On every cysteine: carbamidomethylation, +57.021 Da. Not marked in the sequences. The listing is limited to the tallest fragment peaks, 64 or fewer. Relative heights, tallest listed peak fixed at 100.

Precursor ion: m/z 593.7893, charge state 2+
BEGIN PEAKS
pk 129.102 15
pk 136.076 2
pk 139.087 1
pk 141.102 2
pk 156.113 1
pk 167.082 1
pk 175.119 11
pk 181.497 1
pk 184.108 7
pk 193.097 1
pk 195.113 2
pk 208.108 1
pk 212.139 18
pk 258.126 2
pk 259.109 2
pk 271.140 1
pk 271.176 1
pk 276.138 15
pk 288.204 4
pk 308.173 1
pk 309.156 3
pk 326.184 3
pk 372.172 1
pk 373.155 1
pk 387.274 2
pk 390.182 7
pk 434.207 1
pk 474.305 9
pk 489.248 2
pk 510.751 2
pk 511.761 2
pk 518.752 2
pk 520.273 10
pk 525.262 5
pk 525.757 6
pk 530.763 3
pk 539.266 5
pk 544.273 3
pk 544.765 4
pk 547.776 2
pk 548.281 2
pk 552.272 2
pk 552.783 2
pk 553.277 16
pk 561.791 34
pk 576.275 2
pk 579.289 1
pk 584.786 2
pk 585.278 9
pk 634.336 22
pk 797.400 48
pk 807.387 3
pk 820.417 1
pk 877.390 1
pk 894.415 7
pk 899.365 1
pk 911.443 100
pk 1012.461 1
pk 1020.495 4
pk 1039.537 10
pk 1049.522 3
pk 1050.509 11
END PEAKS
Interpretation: M[Oxidation]KNYCSVIR (prob. 0.99)
Elemental formula: C49H83N15O15S2; Calculated monoisotopic mass: 1185.5634 Da; Explained intensity: 74%; Cleavages seen: 8 of 8; Protein: Ribosomal protein RPL3 (RPL3, A0A125YQV2); Location: 150-158; Taxon: Toxoplasma gondii; Neutral mass: 1185.564 Da
Fragment annotation: {"136.076": "Imm-Y", "175.119": "y1", "212.139": "b2-CH4SO", "258.126": "b2-H2O", "259.109": "b2-NH3", "271.176": "y2-NH3", "276.138": "b2", "288.204": "y2", "309.156": "y5-NH3^2+", "326.184": "b3-CH4SO", "372.172": "b3-H2O", "373.155": "b3-NH3", "387.274": "y3", "390.182": "b3", "474.305": "y4", "489.248": "b4-CH4SO", "511.761": "y8-NH3^2+", "520.273": "y8^2+", "561.791": "precursor-CH4SO^2+", "584.786": "precursor-H2O^2+", "585.278": "precursor-NH3^2+", "634.336": "y5", "797.400": "y6", "894.415": "y7-NH3", "911.443": "y7", "1012.461": "b8", "1039.537": "y8"}

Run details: Species: Toxoplasma gondii ME49. Recorded for this sample: strain: ME49; extract: in-gel tryptic digest. Digest: trypsin. MS instrument: Orbitrap Eclipse.